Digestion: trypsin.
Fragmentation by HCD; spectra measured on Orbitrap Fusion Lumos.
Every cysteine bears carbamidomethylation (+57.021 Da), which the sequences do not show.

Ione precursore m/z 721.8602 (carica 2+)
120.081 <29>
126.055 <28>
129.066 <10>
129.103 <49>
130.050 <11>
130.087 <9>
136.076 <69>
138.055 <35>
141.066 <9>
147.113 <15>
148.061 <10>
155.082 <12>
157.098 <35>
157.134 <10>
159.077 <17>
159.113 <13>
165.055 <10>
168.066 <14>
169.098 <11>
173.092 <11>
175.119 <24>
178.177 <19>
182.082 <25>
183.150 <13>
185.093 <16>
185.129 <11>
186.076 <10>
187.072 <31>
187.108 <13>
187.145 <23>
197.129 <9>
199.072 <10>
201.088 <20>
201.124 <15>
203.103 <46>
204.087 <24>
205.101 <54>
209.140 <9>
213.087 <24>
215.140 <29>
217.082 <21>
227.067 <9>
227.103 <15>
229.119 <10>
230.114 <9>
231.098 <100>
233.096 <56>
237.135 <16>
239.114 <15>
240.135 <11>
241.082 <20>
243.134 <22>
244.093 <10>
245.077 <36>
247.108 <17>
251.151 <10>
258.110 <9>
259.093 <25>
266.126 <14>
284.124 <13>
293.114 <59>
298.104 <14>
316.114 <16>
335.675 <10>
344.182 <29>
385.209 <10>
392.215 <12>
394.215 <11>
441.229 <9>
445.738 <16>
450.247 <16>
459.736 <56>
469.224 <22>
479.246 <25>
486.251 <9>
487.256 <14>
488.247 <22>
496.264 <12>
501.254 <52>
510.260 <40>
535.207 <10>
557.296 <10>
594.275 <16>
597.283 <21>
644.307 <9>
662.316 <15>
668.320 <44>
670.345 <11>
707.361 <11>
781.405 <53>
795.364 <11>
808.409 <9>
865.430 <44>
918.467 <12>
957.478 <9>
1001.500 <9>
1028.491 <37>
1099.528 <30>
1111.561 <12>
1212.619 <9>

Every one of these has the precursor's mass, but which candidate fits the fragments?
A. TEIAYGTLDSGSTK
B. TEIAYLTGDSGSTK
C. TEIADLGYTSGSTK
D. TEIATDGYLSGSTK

A, peptide TEIAYGTLDSGSTK. A count of matched b and y ions gives 12 for A, 10 for B, 8 for C and 8 for D.

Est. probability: 99%
Labelled peaks:
b2+	231.098
immonium Y	136.076
y1-H2O+	129.103
a2+	203.103
y9+	865.430
y10+	1028.491
y11+	1099.528
b3+	344.182
y5+	479.246
b2-H2O+	213.087
y6+	594.275
y1+	147.113
y4+	392.215
y7+	707.361
y12+	1212.619
y1-NH3+	130.087
y8+	808.409